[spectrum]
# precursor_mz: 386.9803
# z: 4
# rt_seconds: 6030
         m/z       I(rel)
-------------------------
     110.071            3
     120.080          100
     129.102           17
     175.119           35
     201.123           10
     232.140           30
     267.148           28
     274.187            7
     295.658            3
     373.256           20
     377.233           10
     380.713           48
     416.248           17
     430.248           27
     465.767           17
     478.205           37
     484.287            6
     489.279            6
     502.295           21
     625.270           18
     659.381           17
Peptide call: ARPHQLGVALEVVR (confidence 0.99)
PTMs: none; Molecular formula: C68H117N23O18; Matched intensity: 43%; Bond coverage: 9 of 13; Organism: Pseudomonas putida; Stretches of unproven order: A1-R2, P3-Q5, L6-G7
Matched peaks:
m/z 110.071: imm H
m/z 175.119: y1
m/z 274.187: y2
m/z 295.658: b5^2
m/z 373.256: y3
m/z 380.713: b7^2
m/z 430.248: b8^2
m/z 465.767: b9^2
m/z 484.287: y4-18
m/z 502.295: y4
m/z 659.381: y12^2

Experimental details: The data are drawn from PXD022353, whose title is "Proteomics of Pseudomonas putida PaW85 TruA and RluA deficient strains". The sample was taken from Pseudomonas putida KT2440. Sample conditions: strain: PaW85 (KT2440 isogenic); material: whole cells; genotype: rluA deletion; medium: M9 glucose + casamino acids; time: mid-log phase. The digest was prepared with trypsin. Tandem mass spectra were obtained on LTQ Orbitrap XL.